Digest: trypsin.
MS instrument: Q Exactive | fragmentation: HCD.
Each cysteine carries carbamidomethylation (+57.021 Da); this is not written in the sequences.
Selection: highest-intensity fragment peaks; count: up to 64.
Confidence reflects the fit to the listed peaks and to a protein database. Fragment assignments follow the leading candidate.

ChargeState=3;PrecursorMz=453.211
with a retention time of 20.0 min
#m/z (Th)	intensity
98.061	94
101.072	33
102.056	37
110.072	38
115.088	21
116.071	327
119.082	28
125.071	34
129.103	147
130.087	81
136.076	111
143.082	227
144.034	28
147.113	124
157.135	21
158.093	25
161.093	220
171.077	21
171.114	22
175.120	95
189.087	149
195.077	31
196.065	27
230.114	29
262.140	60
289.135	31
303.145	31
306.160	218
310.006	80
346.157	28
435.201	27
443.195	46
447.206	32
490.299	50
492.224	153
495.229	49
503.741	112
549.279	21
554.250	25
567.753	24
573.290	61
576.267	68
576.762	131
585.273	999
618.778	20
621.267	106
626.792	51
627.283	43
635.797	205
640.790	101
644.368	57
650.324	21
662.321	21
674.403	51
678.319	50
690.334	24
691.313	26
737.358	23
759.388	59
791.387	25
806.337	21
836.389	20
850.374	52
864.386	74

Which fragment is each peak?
{"y1 +R": 175.120, "y2 +M": 306.160, "y3 +E": 435.201, "y4 +G": 492.224, "y5 +E": 621.267, "y7 +TQ": 850.374, "y8^2+ +R": 503.741, "y9^2+ +Y": 585.273, "y10^2+ +T": 635.797, "b2 +ST": 189.087, "b6": 737.358, "y1-17": 158.093, "y2-17": 289.135, "y8-17^2+": 495.229, "y9-18^2+": 576.267, "y9-17^2+": 576.762, "y10-18^2+": 626.792, "y10-17^2+": 627.283, "b2-18": 171.077, "a2": 161.093, "p-18^3+": 447.206, "internal TQ": 230.114, "internal YRTQ": 549.279, "immonium Q": 101.072, "immonium E": 102.056, "immonium Y": 136.076}

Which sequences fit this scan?
STYRTQEGEMR
Match confidence: very high

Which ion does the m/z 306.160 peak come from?
For m/z 306.160, the assignment is y2: the last 2 residues (MR), charge 1+.

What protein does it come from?
Endoplasmic reticulum aminopeptidase 1 (Erap1, Q9EQH2), residues 154 to 164; number of other genes with the same peptide: 1.

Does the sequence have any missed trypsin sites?
Count: 1. Location: after R4.